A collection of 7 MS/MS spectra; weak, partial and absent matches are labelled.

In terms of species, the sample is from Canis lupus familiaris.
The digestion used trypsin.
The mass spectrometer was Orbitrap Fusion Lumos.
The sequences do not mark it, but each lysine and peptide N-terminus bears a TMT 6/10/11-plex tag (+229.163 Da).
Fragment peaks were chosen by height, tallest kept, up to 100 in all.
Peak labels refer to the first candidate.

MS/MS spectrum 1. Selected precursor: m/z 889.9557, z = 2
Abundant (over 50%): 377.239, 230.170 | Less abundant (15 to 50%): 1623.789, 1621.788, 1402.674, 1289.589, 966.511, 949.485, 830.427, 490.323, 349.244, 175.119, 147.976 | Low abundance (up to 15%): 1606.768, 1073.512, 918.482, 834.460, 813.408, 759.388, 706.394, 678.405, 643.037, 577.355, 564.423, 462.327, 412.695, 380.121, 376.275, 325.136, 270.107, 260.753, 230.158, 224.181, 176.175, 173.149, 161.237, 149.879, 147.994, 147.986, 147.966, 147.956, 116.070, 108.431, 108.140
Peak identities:
  175.119 y1 +R
  830.427 y6
  1073.512 y8 +QD
  1289.589 y10 +SE
  1402.674 y11 +I
  377.239 b1 +F
  490.323 b2 +I
  577.355 b3 +S
  706.394 b4 +E
  834.460 b5 +Q
  949.485 b6 +D
  813.408 y6-NH3
  349.244 a1
  462.327 a2
  678.405 a4
  230.170 tag ion
Call: FISEQDH[Oxidation]QNFLR
Confidence: 70%
Other possibilities: none found

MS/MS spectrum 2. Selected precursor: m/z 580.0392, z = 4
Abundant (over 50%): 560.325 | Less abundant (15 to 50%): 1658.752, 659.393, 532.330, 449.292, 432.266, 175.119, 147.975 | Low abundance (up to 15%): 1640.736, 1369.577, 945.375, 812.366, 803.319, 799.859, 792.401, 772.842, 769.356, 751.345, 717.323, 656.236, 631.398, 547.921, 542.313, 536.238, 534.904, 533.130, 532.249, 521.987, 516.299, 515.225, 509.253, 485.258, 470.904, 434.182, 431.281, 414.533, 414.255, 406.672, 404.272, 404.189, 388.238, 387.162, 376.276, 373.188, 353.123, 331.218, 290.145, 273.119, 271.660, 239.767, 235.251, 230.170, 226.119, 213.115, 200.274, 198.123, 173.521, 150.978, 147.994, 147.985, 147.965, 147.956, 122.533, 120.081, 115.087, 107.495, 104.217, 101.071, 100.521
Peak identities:
  175.119 y1 +R
  290.145 y2 +D
  404.189 y3 +N
  532.249 y4 +Q
  792.401 y6 +FI
  945.375 y7 +D[Cation:Ca]
  717.323 y11 2+
  1658.752 y13 +PQ
  331.218 b1 +T
  432.266 b2 +T
  560.325 b3 +Q
  659.393 b4 +V
  273.119 y2-NH3
  387.162 y3-NH3
  515.225 y4-NH3
  772.842 y12-NH3 2+
  1640.736 y13-H2O
  414.255 b2-H2O
  542.313 b3-H2O
  404.272 a2
  532.330 a3
  631.398 a4
  198.123 int. PQ-CO
  226.119 int. PQ
  373.188 int. PQF
  101.071 immonium Q
  120.081 immonium F
  230.170 tag ion
Call: TTQVPQFILDDFIQNDR, carrying a calcium ion in place of two protons (+37.947 Da) at an undetermined site
Confidence: 90%
Other possibilities: none found

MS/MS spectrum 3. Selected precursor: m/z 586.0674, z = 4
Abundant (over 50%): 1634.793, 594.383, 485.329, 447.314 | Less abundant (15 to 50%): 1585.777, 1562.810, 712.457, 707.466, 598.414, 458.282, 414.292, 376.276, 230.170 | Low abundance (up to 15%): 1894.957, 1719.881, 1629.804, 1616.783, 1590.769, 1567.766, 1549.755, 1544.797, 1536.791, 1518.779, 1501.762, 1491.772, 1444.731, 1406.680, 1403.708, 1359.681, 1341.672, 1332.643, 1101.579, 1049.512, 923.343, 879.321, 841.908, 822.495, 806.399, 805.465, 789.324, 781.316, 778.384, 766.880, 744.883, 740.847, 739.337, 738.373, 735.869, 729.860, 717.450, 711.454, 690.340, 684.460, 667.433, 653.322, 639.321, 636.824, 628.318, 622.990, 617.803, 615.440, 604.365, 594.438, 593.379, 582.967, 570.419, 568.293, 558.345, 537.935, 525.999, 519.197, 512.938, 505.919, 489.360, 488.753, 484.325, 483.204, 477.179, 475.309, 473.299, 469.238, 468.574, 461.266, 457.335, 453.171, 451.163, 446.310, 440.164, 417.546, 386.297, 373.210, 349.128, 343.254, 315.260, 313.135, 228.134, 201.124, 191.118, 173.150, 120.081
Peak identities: no assignments
Call: none found

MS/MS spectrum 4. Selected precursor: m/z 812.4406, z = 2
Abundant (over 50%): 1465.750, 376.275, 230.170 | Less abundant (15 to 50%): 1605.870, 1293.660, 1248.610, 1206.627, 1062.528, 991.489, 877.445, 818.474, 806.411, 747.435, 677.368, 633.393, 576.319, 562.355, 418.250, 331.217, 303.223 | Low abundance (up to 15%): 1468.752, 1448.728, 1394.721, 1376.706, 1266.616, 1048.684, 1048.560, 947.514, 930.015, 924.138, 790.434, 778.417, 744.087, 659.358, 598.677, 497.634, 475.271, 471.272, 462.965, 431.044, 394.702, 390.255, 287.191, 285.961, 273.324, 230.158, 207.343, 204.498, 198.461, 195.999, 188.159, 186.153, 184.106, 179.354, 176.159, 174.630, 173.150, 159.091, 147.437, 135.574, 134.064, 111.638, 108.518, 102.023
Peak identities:
  376.275 y1 +K
  562.355 y2 +W
  633.393 y3 +A
  747.435 y4 +N
  818.474 y5 +A
  947.514 y6 +E
  1048.560 y7 +T
  1206.627 y9 +GT
  1293.660 y10 +S
  331.217 b1 +T
  418.250 b2 +S
  475.271 b3 +G
  576.319 b4 +T
  677.368 b5 +T
  806.411 b6 +E
  877.445 b7 +A
  991.489 b8 +N
  1062.528 b9 +A
  1248.610 b10 +W
  659.358 b5-H2O
  303.223 a1
  390.255 a2
  778.417 a6
  159.091 immonium W
  230.170 tag ion
Call: TSGTTEANAWK
Confidence: 99%
Other possibilities: none found
Modified residues: only the fixed ones | Protein match: Streptavidin (P22629)

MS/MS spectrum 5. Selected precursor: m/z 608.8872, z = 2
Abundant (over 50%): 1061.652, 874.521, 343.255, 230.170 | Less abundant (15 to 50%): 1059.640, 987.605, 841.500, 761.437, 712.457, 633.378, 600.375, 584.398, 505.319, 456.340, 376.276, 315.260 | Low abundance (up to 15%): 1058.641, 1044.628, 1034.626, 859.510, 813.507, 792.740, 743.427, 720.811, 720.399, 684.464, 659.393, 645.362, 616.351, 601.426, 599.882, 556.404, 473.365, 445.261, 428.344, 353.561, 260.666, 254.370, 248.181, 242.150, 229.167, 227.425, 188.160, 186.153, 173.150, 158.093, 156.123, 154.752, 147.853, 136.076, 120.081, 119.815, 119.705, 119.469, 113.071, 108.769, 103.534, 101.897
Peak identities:
  376.276 y1 +K
  633.378 y4 +GP[Oxidation]S
  761.437 y5 +Q
  874.521 y6 +L
  343.255 b1 +L
  456.340 b2 +L
  584.398 b3 +Q
  841.500 b6 +GP[Oxidation]S
  616.351 y4-NH3
  743.427 y5-H2O
  315.260 a1
  428.344 a2
  556.404 a3
  813.507 a6
  599.882 precursor-H2O 2+
  600.375 precursor-NH3 2+
  242.150 int. LQ
  230.170 tag ion
Call: LLQGP[Oxidation]SK
Confidence: 35%
Other possibilities: none found

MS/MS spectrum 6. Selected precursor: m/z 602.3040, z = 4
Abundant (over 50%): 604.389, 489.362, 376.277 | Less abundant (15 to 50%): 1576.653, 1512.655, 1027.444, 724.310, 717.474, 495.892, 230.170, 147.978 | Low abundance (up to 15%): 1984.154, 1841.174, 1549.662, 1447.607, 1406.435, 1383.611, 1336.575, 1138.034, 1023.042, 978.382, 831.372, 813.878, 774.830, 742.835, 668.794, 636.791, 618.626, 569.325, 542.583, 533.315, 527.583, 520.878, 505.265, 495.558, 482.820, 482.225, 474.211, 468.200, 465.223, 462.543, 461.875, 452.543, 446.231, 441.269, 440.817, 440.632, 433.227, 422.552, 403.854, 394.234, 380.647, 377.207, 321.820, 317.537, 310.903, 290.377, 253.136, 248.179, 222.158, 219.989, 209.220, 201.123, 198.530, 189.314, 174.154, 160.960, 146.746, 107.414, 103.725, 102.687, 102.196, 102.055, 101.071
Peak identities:
  376.277 y1 +K
  489.362 y2 +I
  604.389 y3 +D
  717.474 y4 +L
  377.207 b1 +M[Oxidation]
  505.265 b2 +Q
  1027.444 b6
  1447.607 b9 +EYQ
  1576.653 b10 +E
  441.269 b2-CH4SO
  569.325 b3-CH4SO
  1383.611 b9-CH4SO
  1512.655 b10-CH4SO
  101.071 immonium Q
  102.055 immonium E
  230.170 tag ion
Call: M[Oxidation]QQQLDEYQELLDIK plus a calcium ion in place of two protons (+37.947 Da), site not determined
Confidence: 90%
Other possibilities: none found
Protein match: Prelamin-A/C (LMNA, A0A8C0TCD0)

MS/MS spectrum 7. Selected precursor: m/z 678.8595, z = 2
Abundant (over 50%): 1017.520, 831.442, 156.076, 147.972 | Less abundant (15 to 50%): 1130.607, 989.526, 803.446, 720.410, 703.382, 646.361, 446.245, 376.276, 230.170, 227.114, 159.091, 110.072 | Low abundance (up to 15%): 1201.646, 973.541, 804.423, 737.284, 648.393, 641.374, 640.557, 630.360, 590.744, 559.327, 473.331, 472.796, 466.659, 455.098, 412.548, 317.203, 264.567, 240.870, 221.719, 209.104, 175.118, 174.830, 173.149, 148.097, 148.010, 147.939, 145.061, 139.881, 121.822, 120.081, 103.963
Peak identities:
  156.076 y1 +H
  227.114 y2 +A
  317.203 b1 +S
  446.245 b2 +E
  559.327 b3 +L
  646.361 b4 +S
  703.382 b5 +G
  831.442 b6 +Q
  1017.520 b7 +W
  1130.607 b8 +L
  1201.646 b9 +A
  209.104 y2-H2O
  803.446 a6
  989.526 a7
  145.061 int. SG
  110.072 immonium H
  159.091 immonium W
  230.170 tag ion
Call: SELSGQWLAH
Confidence: 99%
Other possibilities: none found
Modified residues: only the fixed ones | Protein match: Exocyst complex component 2 (EXOC2, A0A8C0REU8)